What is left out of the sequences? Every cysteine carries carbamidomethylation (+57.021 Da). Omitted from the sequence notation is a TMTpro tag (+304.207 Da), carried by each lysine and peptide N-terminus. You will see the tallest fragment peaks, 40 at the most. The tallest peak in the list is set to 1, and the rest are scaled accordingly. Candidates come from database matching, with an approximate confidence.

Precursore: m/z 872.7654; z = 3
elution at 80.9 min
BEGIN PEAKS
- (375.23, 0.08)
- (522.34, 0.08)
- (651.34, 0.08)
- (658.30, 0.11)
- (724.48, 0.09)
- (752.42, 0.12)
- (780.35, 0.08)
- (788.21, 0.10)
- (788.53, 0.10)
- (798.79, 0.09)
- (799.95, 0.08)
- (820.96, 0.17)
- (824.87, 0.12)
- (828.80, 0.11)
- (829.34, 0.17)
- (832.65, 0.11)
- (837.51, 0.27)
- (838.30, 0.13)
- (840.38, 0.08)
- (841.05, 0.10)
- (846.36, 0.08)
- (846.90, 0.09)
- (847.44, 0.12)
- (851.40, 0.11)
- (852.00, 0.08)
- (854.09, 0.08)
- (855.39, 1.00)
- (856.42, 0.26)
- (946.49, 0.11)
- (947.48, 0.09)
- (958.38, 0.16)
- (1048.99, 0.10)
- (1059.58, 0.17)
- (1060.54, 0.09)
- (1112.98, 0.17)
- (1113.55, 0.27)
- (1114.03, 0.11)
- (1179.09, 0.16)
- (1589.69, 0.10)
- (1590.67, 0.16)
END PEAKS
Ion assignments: 375.23 [y3 +LSR] | 522.34 [y4 +F] | 847.44 [b5] | 946.49 [b6 +V] | 1059.58 [b7 +I] | 829.34 [b5-H2O] | 1060.54 [b7 13C]
Assignment: DQDIAVIGGGDTAM(ox)EEATFLSR, probability 60% or something else, probability 40%

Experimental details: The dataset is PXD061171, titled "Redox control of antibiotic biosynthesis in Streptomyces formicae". organism=Streptomyces formicae. The proteins were cleaved with trypsin. The fragmentation method was CID, and the measurements were made on Orbitrap Eclipse. MS2 resolution: low (0.5 m/z tolerance).